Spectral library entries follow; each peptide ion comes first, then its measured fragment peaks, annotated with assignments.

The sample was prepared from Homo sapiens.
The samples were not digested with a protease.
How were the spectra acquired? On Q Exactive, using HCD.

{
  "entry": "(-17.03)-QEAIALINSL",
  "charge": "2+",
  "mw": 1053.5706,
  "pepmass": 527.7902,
  "peaks": [[73.065, 5], [75.045, 5], [83.050, 2], [84.045, 2, "a1"], [86.097, 100, "imm. L/I"], [87.045, 3], [87.056, 4, "imm. N"], [89.060, 5], [97.065, 3], [101.060, 5], [103.039, 3], [104.071, 4], [113.060, 4], [119.049, 7], [120.081, 16], [122.081, 8], [123.117, 3], [125.096, 2], [131.070, 7], [132.102, 16, "y1"], [133.086, 4], [134.082, 3], [143.107, 2], [147.102, 6], [149.081, 3], [157.134, 11, "internal-AI-28"], [167.106, 3], [185.129, 8, "internal-AI"], [199.181, 2, "internal-LI-28"], [201.124, 5, "y2-18"], [202.082, 10, "internal-NS"], [203.103, 3], [219.086, 8], [219.134, 13, "y2"], [227.176, 3, "internal-LI"], [228.134, 9, "internal-IN"], [229.118, 3], [231.098, 3], [241.082, 5, "b2"], [246.146, 4], [260.222, 6], [270.144, 3], [284.124, 3, "a3"], [298.212, 6, "internal-IAL"], [304.247, 3], [312.119, 10, "b3"], [315.166, 14, "y3-18"], [316.149, 6, "y3-17"], [316.248, 4], [333.175, 8, "y3"], [353.121, 2], [381.152, 18], [397.208, 21, "a4"], [412.255, 3, "internal-ALIN"], [425.203, 23, "b4"], [428.250, 5, "y4-18"], [429.232, 4, "y4-17"], [446.262, 3, "y4"], [496.240, 24, "b5"], [499.290, 5], [509.352, 4], [609.325, 7, "b6"], [612.372, 4, "y6-18"], [613.357, 4, "y6-17"]]
}
Reliability: 99%